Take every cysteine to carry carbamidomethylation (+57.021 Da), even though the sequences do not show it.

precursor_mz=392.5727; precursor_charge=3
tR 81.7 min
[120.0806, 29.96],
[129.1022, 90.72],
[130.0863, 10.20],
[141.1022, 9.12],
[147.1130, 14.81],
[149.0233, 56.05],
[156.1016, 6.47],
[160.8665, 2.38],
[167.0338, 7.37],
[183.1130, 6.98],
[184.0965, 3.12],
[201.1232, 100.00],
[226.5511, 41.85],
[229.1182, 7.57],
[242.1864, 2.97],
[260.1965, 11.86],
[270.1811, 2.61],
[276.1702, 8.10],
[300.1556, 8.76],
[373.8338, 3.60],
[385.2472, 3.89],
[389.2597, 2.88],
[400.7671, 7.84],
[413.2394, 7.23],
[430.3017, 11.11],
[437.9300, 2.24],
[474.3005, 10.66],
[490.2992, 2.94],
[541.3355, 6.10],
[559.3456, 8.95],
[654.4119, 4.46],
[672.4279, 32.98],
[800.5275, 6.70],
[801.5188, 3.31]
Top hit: DLFKLEGLLK (confidence 0.99)
Modified residues: none
Calculated mass: 1174.6962 Da
Precursor mass error: +0.1 ppm
Explained intensity: 71%
Backbone bonds with an ion: 7 of 9
Peak labels: 147.1130 -> y1, 260.1965 -> y2, 430.3017 -> y4, 559.3456 -> y5, 672.4279 -> y6, 800.5275 -> y7, 400.7671 -> y7++, 474.3005 -> y8++, 229.1182 -> b2, 129.1022 -> y1-H2O, 130.0863 -> y1-NH3, 242.1864 -> y2-H2O, 541.3355 -> y5-H2O, 654.4119 -> y6-H2O, 201.1232 -> a2, 276.1702 -> int. FK, 300.1556 -> int. LEG, 413.2394 -> int. LEGL, 120.0806 -> imm(F)

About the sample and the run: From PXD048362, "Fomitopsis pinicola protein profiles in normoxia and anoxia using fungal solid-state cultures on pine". Species sampled: Fomitopsis pinicola. Protease: trypsin. Acquired on Orbitrap Exploris 480.